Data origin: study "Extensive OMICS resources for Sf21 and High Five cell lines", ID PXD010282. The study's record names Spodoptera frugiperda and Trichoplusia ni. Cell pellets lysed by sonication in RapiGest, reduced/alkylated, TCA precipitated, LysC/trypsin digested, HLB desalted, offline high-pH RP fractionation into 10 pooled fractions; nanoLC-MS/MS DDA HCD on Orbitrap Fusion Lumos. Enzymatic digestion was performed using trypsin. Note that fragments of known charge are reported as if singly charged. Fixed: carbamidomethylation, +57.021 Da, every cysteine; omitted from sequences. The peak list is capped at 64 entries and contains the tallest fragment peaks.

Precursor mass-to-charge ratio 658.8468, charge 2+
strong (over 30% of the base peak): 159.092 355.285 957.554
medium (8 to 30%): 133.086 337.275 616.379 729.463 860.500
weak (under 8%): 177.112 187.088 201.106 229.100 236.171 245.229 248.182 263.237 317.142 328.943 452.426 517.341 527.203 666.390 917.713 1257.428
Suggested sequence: (+42.01)-MWPMLLNLTR [fairly confident]
PTMs: acetylation on the N-terminus
Molecular formula: C60H97N15O14S2
Precursor mass error: +0.7 ppm
Intensity explained: 51%
Bonds covered: 4 of 9
Taxon: Trichoplusia ni
Precursor neutral mass: 1315.679 Da
Order taken from the database: M1-W2, L6-R10
Fragment assignments: y5 616.38 | y6 729.46 | y7 860.50 | y8 957.55 | PM-CO internal 201.11 | PM internal 229.10 | immonium W 159.09